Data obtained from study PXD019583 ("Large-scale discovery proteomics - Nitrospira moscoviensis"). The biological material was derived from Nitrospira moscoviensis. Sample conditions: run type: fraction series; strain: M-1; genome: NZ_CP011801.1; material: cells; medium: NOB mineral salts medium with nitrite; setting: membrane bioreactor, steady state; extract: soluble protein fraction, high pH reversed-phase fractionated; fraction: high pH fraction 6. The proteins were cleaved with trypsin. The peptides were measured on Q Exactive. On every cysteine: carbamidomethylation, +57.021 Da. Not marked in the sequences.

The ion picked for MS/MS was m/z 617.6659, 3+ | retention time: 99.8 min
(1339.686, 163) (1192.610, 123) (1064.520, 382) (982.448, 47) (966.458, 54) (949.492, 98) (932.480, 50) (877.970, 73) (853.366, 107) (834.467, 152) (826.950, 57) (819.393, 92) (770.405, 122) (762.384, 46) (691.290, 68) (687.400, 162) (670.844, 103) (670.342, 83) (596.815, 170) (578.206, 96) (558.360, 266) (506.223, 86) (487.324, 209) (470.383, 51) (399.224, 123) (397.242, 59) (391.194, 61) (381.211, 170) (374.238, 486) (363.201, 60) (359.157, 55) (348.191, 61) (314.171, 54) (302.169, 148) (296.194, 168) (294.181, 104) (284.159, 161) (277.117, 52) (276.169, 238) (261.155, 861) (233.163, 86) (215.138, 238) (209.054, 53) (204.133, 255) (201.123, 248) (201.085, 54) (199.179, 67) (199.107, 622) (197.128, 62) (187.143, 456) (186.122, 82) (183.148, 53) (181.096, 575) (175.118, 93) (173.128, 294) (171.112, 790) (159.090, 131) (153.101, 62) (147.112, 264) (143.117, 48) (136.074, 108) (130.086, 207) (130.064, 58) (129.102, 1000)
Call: PTISIFKDDFEALLGGK (prob. 0.99)
Modified residues: none
Theoretical neutral mass: 1849.9826 Da
Precursor error: -3.6 ppm
Bond coverage: 15 of 16
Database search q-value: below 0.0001
Protein: phenylalanine--tRNA ligase (pheT, A0A0K2G731)
Protein positions: 2-18
Order not shown by the fragments: P1-T2
Peak annotations: 129.102 (y1-H2O), 130.086 (y1-NH3), 147.112 (y1), 171.112 (a2), 173.128 (internal IS-CO), 181.096 (b2-H2O), 186.122 (y2-H2O), 187.143 (internal TI-CO), 197.128 (internal TI-H2O), 199.107 (b2), 201.085 (internal EA), 201.123 (internal IS), 204.133 (y2), 215.138 (internal TI), 261.155 (y3), 276.169 (internal FK), 277.117 (internal FE), 284.159 (internal TIS-H2O), 294.181 (b3-H2O), 302.169 (internal TIS), 314.171 (internal EAL), 348.191 (internal SIF), 359.157 (internal KDD), 374.238 (y4), 381.211 (b4-H2O), 391.194 (internal FKD), 399.224 (b4), 487.324 (y5), 506.223 (internal FKDD), 558.360 (y6), 596.815 (y11++), 670.342 (y12++), 670.844 (y12++ M+1), 687.400 (y7), 770.405 (y14++), 826.950 (y15++), 834.467 (y8), 932.480 (y9-NH3), 949.492 (y9), 1064.520 (y10), 1192.610 (y11), 1339.686 (y12)